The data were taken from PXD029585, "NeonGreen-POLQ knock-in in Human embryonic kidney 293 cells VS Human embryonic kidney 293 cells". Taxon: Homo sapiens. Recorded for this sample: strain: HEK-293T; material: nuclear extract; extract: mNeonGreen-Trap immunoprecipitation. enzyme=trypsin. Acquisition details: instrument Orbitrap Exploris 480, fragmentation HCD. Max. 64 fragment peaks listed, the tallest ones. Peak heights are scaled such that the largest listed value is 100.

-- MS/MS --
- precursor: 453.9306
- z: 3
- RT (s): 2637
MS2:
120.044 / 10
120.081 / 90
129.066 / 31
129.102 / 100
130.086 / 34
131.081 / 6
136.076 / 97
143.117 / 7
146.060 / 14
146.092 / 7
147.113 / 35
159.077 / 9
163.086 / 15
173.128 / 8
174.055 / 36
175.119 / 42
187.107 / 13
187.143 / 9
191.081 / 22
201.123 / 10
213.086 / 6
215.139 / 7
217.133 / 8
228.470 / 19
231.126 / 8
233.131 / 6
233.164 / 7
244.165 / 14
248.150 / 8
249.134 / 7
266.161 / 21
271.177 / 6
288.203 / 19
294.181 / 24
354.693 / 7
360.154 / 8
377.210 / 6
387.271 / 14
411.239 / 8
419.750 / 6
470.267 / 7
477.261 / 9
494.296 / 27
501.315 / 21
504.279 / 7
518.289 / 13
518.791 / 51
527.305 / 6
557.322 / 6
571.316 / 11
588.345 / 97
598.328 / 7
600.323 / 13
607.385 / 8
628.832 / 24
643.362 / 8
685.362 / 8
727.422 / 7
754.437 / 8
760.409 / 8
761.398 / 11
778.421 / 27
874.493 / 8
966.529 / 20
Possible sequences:
1. KHKPDFISLFK [very strong]
Formula: C66H102N16O15
Theoretical neutral mass: 1358.7711 Da
Precursor error: -0.8 ppm
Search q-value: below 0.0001
Neutral mass: 1358.770 Da
Order taken from the database: K1-H2, P4-F6
Labelled peaks: 120.08 -> immonium F | 129.10 -> y(1)-H2O | 130.09 -> y(1)-NH3 | 147.11 -> y(1) | 248.15 -> b(2)-H2O | 249.13 -> b(2)-NH3 | 266.16 -> b(2) | 294.18 -> y(2) | 360.15 -> int(PDF) | 377.21 -> b(6)++ | 477.26 -> b(8)++ | 494.30 -> y(4) | 598.33 -> b(10)-H2O++ | 607.39 -> y(5) | 966.53 -> y(8)